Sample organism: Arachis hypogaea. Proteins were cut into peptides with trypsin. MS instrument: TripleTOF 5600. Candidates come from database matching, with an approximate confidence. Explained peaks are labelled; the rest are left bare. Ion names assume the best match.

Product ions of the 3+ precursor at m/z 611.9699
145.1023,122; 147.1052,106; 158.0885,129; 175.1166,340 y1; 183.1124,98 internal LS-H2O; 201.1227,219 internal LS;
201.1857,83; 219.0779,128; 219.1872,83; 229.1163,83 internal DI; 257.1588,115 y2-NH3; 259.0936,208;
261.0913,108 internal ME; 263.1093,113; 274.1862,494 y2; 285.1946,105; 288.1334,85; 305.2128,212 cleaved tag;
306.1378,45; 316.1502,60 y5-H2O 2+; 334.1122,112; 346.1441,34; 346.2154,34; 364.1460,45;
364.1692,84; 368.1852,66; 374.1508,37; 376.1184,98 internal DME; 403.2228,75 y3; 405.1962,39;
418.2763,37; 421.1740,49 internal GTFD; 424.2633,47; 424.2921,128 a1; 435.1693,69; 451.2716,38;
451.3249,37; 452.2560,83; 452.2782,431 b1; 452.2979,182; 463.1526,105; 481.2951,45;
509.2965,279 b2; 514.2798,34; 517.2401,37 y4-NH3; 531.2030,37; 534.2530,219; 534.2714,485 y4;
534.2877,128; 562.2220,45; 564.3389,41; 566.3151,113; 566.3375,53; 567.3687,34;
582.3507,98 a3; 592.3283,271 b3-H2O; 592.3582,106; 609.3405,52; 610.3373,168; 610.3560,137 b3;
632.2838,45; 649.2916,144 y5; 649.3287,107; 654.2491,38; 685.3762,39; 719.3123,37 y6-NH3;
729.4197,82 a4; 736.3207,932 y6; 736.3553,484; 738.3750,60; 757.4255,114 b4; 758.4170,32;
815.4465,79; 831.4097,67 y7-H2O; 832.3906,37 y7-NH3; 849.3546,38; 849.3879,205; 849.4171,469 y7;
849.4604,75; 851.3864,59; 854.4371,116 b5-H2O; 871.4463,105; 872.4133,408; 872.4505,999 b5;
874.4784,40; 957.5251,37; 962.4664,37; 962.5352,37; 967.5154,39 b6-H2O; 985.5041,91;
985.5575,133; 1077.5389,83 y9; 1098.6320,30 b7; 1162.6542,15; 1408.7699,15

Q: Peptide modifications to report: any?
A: Yes. On the peptide: an iTRAQ 8-plex tag on the N-terminus.

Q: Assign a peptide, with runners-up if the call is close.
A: (+304.21)-FGTFDILSDMEVR - 0.99

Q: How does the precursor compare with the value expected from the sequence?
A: The mass error is -22.2 ppm, as the calculated m/z is 611.9835.

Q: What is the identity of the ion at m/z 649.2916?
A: The peak at m/z 649.2916 is y5: the last 5 residues (DMEVR), charge 1+.

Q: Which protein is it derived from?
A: Thioredoxin domain-containing protein (Ahy_B03g063225, A0A444ZWJ4), residues 200 to 212; it is shared, with other genes numbering 1.